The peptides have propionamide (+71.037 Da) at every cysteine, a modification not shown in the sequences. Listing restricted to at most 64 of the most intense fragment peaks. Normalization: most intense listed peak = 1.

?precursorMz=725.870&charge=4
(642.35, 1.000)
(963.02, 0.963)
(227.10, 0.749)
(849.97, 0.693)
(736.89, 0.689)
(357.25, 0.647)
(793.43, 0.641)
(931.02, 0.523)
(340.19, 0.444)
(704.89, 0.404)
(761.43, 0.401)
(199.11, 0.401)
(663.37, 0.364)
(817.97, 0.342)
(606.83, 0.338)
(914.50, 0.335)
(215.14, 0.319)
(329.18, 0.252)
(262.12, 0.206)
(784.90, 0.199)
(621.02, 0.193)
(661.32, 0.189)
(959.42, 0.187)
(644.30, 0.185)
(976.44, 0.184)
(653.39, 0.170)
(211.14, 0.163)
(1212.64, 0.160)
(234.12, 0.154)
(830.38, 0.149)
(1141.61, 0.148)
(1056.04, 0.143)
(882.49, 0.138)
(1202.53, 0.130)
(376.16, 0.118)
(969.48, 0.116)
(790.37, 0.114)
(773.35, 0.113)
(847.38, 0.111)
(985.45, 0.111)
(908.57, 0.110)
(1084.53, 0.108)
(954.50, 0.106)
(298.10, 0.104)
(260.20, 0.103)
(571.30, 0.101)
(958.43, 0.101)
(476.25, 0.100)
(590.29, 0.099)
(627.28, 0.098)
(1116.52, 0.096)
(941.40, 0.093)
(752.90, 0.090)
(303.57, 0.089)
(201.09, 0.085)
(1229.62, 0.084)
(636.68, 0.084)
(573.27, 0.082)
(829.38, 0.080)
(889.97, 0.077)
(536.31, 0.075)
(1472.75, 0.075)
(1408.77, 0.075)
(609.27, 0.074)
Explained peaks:
  199.11 internal EP-CO
  201.09 internal AE
  211.14 internal PL
  215.14 b2
  227.10 internal EP
  234.12 internal NF-CO
  260.20 y2
  262.12 internal NF
  329.18 b3
  340.19 internal PEL
  357.25 y3
  376.16 internal NFN
  476.25 b4
  571.30 y9++
  573.27 b5-NH3
  590.29 b5
  606.83 y10++
  642.35 y16+++
  644.30 b6-NH3
  653.39 y6
  661.32 b6
  663.37 y11++
  704.89 y12-CH4SO++
  736.89 y12++
  761.43 y13-CH4SO++
  773.35 b7-NH3
  790.37 b7
  793.43 y13++
  817.97 y14-CH4SO++
  829.38 b8-H2O
  830.38 b8-NH3
  847.38 b8
  849.97 y14++
  882.49 y15-CH4SO++
  914.50 y15++
  931.02 y16-CH4SO++
  954.50 y16-NH3++
  958.43 b9-H2O
  959.42 b9-NH3
  963.02 y16++
  976.44 b9
  1056.04 y18++
  1141.61 y9
  1202.53 b11
  1212.64 y10
  1408.77 y12-CH4SO
  1472.75 y12
Sequence: TLNFNAEGEPELLM[Oxidation]LANW[Dioxidation]RPAQPLK (prob. 85%); else something unlisted (prob. 15%)
Modifications: oxidation on M14 and dioxidation on W18
Calculated mass: 2899.4538 Da
Matched intensity: 88%
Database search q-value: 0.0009
Protein: Carbonic anhydrase 2 (CA2, P00921)
Location: 227-251
Order not shown by the fragments: T1-L2, N17-R19, P20-Q22, L24-K25

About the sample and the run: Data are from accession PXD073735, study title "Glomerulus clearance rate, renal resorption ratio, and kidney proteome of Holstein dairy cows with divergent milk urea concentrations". Organism: Bos taurus. Recorded for this sample: strain: German Holstein; material: kidney cortex and medulla; medium: total mixed ration, 15% crude protein. Cleaved with trypsin. Spectra from Q Exactive HF.